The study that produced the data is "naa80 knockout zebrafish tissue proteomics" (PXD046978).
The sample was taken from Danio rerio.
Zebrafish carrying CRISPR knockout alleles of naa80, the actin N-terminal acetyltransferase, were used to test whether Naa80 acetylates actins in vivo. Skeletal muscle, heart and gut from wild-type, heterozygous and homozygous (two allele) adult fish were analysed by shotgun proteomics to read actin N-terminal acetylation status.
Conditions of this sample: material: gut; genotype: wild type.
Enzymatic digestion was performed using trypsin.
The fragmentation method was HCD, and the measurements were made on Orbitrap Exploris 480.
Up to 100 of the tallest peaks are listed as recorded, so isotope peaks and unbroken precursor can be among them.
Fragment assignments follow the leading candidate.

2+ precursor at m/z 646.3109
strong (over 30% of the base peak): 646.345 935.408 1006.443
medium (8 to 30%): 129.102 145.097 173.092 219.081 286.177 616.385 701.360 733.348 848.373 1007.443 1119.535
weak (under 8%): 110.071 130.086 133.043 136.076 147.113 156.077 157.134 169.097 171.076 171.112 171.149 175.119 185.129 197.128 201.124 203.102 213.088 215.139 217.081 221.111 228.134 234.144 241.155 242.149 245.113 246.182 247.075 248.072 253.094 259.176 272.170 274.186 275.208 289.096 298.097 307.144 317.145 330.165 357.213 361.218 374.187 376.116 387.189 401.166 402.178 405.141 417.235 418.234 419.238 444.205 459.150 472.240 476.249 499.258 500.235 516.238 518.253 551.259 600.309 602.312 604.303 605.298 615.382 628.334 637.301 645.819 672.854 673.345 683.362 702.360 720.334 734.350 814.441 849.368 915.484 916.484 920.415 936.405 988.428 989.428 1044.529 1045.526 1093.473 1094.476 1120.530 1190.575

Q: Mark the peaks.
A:
- a2, 145.097
- int AL-28, 157.134
- b2, 173.092
- y1, 175.119
- int AL, 185.129
- y2, 274.186
- b3, 286.177
- b4, 357.213
- y3, 361.218
- int LASD, 387.189
- y4, 476.249
- y10-18(2+), 551.259
- y5, 604.303
- parent-18(2+), 637.301
- y6, 733.348
- y6 iso1, 734.350
- y7, 848.373
- y8, 935.408
- y8 iso1, 936.405
- y9-18, 988.428
- y9-18 iso1, 989.428
- y9, 1006.443
- y9 iso1, 1007.443
- y10, 1119.535
- y10 iso1, 1120.530
- y11, 1190.575

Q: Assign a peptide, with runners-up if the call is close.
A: TALASDEQDSVR
Confidence in the match: very high

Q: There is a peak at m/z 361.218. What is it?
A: The ion y3 accounts for m/z 361.218: the last 3 residues (SVR), charge 1+.